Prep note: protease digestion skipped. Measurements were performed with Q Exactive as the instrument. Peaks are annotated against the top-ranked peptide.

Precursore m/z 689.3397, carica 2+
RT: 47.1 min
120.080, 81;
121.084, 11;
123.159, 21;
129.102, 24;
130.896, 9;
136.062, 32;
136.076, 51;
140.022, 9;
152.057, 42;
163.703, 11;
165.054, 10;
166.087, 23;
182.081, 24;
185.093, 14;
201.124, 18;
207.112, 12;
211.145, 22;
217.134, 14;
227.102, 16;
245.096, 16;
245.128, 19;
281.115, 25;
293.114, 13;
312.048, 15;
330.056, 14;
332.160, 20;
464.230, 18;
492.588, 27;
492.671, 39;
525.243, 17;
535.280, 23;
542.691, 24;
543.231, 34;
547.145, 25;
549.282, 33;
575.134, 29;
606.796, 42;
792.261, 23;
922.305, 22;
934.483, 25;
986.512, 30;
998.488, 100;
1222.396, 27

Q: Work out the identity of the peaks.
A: y1 at 166.087, y2 at 281.115, y8 at 986.512, b2 at 245.128, b7^2+ at 464.230, b8 at 998.488, b9^2+ at 549.282, b10^2+ at 606.796, a2 at 217.134, immonium F at 120.080, immonium F isotope at 121.084

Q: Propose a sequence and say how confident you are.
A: FPM(ox)HREIAVDF - 0.99

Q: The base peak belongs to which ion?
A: Assignment for m/z 998.488: b8, i.e. the first 8 residues (FPMHREIA), charge 1+.

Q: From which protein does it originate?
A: tRNA (adenine(37)-N6)-methyltransferase (TRMO, Q9BU70), residues 244 to 254.